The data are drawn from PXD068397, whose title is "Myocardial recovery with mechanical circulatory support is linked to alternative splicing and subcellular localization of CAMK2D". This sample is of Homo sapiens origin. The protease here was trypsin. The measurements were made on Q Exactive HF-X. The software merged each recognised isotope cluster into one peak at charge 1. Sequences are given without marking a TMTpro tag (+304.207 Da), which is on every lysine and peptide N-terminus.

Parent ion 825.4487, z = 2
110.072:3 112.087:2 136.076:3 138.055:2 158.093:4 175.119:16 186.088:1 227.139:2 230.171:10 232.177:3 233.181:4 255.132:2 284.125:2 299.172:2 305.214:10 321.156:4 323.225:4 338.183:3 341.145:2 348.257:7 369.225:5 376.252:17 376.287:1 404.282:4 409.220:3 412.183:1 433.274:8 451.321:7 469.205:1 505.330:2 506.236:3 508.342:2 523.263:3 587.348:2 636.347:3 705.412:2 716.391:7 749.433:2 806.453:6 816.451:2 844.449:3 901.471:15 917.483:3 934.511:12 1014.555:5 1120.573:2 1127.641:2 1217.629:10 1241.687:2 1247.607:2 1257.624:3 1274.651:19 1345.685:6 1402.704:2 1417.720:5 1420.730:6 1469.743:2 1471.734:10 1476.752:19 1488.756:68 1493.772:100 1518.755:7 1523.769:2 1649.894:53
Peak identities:
mz,ion
175.119,y1
338.183,y2
409.220,y3
523.263,y4
636.347,y5
749.433,y6
806.453,y7
934.511,y8
1120.573,y10
1217.629,y11
1274.651,y12
376.252,b1
433.274,b2
587.348,b4
716.391,b5
844.449,b6
901.471,b7
1014.555,b8
1127.641,b9
1241.687,b10
158.093,y1-NH3
321.156,y2-NH3
506.236,y4-NH3
917.483,y8-NH3
1257.624,y12-NH3
348.257,a1
816.451,precursor-H2O++
1649.894,precursor
284.125,int. PGE
299.172,int. QGL
341.145,int. GPGE
412.183,int. PGEQ
469.205,int. PGEQG
112.087,Imm-R-NH3
136.076,Imm-Y
305.214,intact tag
Top hit: AGPGEQGLLNAYR
Chance of being right: 99%
Modified residues: only the fixed ones; Molecular formula: C66[13C]7H117N19[15N]2O22; Monoisotopic mass: 1648.8858 Da; Precursor mass error: -1.8 ppm; Matched intensity: 46%; Order taken from the database: none